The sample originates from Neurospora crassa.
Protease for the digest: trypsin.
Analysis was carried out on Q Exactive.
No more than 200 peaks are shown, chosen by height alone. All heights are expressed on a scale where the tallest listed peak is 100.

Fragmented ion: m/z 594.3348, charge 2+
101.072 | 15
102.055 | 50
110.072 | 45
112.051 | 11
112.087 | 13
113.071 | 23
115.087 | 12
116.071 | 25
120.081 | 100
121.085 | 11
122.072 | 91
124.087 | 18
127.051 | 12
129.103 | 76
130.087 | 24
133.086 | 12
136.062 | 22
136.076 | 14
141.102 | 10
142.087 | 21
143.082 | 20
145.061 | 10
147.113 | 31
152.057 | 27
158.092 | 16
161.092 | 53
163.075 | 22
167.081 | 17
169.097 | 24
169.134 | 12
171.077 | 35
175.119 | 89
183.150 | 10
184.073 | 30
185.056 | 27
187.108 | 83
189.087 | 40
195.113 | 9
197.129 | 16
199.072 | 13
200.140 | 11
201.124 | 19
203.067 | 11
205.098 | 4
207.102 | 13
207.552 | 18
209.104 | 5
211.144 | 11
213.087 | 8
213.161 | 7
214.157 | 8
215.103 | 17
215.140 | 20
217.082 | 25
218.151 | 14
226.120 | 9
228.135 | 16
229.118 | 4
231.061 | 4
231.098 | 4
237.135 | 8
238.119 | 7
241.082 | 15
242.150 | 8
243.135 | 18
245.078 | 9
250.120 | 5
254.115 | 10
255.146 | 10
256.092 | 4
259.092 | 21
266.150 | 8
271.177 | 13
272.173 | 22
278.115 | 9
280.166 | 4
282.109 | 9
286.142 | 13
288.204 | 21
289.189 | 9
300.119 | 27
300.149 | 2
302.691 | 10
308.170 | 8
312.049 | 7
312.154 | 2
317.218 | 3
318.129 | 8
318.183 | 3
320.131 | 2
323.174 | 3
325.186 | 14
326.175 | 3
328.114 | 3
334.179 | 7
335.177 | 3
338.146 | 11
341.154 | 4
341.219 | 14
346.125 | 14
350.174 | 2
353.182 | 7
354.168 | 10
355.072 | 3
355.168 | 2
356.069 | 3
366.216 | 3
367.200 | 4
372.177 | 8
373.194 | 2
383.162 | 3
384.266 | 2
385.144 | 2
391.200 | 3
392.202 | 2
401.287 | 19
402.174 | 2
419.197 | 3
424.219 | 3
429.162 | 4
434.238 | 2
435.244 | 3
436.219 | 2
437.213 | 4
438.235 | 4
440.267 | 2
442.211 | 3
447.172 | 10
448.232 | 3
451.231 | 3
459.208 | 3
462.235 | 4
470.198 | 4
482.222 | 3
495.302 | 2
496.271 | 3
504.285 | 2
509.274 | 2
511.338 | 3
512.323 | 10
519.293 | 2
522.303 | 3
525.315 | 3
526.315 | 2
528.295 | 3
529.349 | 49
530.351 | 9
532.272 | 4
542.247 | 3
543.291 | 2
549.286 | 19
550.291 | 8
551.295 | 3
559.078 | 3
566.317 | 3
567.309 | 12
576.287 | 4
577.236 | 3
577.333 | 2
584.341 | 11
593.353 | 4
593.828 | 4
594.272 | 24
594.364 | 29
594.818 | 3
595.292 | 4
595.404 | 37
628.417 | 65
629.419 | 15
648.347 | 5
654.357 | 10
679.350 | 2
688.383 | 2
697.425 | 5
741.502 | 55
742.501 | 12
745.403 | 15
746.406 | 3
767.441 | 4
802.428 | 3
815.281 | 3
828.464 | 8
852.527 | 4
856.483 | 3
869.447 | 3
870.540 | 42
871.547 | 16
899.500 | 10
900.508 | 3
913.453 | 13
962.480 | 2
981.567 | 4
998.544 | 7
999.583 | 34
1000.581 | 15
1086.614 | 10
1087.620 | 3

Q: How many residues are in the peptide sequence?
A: 10 residues.

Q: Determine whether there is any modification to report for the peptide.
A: No, none to report.

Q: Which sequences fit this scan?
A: {"TSEELVQIIR": 0.99}

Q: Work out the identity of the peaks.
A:
mz,ion
101.072,imm. Q
102.055,imm. E
112.087,imm. R-NH3
158.092,y1-NH3
161.092,a2
171.077,b2-H2O
175.119,y1
189.087,b2
271.177,y2-NH3
288.204,y2
300.119,b3-H2O
318.129,b3
328.114,int(SEE-H2O)
341.219,int(LVQ)
346.125,int(SEE)
354.168,int(EEL-H2O)
355.168,int(EEL-H2O) M+1
372.177,int(EEL)
401.287,y3
429.162,b4-H2O
447.172,b4
459.208,int(SEEL)
511.338,y4-H2O
512.323,y4-NH3
529.349,y4
530.351,y4 M+1
542.247,b5-H2O
628.417,y5
629.419,y5 M+1
741.502,y6
742.501,y6 M+1
852.527,y7-H2O
870.540,y7
871.547,y7 M+1
981.567,y8-H2O
999.583,y8
1000.581,y8 M+1
1086.614,y9
1087.620,y9 M+1

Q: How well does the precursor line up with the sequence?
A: Using the theoretical m/z of 594.3352, one obtains an error of -0.6 ppm.

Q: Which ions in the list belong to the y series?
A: y1, y2, y3, y4, y5, y6, y7, y8 and y9.

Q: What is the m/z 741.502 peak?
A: The ion at m/z 741.502 is y6, corresponding to the last 6 residues (LVQIIR), charge 1+.